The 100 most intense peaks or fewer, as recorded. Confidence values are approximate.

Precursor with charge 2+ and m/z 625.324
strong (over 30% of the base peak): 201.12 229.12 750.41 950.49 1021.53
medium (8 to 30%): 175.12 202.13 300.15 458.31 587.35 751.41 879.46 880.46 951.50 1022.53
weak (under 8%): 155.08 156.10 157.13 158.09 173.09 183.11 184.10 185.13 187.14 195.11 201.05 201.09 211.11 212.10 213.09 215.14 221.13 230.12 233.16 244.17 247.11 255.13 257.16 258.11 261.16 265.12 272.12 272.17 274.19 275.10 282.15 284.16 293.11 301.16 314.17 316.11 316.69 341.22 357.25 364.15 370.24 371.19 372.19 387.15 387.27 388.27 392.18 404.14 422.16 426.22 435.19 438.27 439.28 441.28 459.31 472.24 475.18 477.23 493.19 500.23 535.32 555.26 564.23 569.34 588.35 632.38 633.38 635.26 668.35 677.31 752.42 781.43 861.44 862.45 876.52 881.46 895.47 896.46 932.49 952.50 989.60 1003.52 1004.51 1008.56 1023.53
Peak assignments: y1 at 175.12, y2 at 274.19, y3 at 387.27, y4 at 458.31, y5 at 587.35, y6 at 750.41, y7 at 879.46, y8 at 950.49, y9 at 1021.53, b2 at 229.12, b3 at 300.15, b4 at 371.19, b5 at 500.23, y1-17 at 158.09, y2-17 at 257.16, y3-17 at 370.24, y4-17 at 441.28, y5-18 at 569.34, y7-18 at 861.44, y8-18 at 932.49, y9-18 at 1003.52, b2-18 at 211.11, b3-18 at 282.15, a2 at 201.12, a5 at 472.24, int. IA-28 at 157.13, int. AE-28 at 173.09, int. IA at 185.13, int. AE at 201.09, int. EY-28 at 265.12, int. AAE at 272.12, int. EY-18 at 275.10, int. EY at 293.11, int. EAL at 314.17, int. AEY at 364.15, int. EYE-18 at 404.14, int. EYE at 422.16, int. AAEY at 435.19, int. YEAL at 477.23, int. AEYE at 493.19, a2 isotope at 202.13, b2 isotope at 230.12, b3 isotope at 301.16, b4 isotope at 372.19, y3 isotope at 388.27, y4 isotope at 459.31, y5 isotope at 588.35, y6 isotope at 751.41, y6 2nd isotope at 752.42, y7-18 isotope at 862.45, y7 isotope at 880.46, y7 2nd isotope at 881.46, y8 isotope at 951.50, y8 2nd isotope at 952.50, y9-18 isotope at 1004.51, y9 isotope at 1022.53, y9 2nd isotope at 1023.53
Top candidate: DIAAEYEALVR [0.99]
Calculated monoisotopic mass: 1248.6350 Da; Share of listed intensity explained: 89%; Protein: Branched-chain-amino-acid aminotransferase (ilvE, Q5LX36); Location: 277-287; Residues the ladder does not order: D1-I2
Probably mixed in: EVDISASYLNLIEHNR, charge 3, m/z 624.99; its peaks: y3 at 426.22, y4 at 555.26, y5 at 668.35, y6 at 781.43, y7 at 895.47, y8 at 1008.56

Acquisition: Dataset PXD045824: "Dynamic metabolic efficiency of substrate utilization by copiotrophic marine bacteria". Species in the dataset: Alteromonas macleodii and Ruegeria pomeroyi DSS-3. Conditions of this sample: strain: DSS-3; material: cells; medium: acetate. Protein digestion was performed with trypsin. The instrument in this experiment was Orbitrap Fusion.